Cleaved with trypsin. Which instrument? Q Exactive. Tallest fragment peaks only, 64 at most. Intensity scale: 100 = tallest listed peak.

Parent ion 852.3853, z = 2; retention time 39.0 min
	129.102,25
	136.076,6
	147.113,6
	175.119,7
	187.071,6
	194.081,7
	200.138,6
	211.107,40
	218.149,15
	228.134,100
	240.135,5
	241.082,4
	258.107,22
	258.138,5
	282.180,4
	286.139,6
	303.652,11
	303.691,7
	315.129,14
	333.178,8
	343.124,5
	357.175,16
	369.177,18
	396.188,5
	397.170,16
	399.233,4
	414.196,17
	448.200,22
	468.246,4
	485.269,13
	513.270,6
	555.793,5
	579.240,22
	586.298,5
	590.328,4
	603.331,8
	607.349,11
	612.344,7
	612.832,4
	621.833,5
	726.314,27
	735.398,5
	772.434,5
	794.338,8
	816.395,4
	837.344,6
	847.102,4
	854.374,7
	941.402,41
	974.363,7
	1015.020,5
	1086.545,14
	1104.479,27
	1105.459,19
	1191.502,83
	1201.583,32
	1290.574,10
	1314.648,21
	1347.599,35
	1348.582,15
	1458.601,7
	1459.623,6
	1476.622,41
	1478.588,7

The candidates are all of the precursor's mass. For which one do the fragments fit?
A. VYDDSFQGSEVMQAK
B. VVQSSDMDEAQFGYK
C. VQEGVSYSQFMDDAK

Final answer: C, VQEGVSYSQFMDDAK.

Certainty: 99%
Labelled peaks:
- 129.102: y1-H2O
- 136.076: Imm-Y
- 147.113: y1
- 187.071: int(EG)
- 200.138: a2
- 211.107: b2-NH3
- 218.149: y2
- 228.134: b2
- 258.107: int(QE)
- 286.139: int(EGV)
- 315.129: int(QEG)
- 333.178: y3
- 357.175: b3
- 396.188: b4-H2O
- 397.170: b4-NH3
- 414.196: b4
- 448.200: y4
- 485.269: a5
- 513.270: b5
- 579.240: y5
- 726.314: y6
- 794.338: y14-NH3 2+
- 837.344: y7-NH3
- 854.374: y7
- 941.402: y8
- 1104.479: y9
- 1191.502: y10
- 1290.574: y11
- 1347.599: y12
- 1458.601: y13-H2O
- 1459.623: y13-NH3
- 1476.622: y13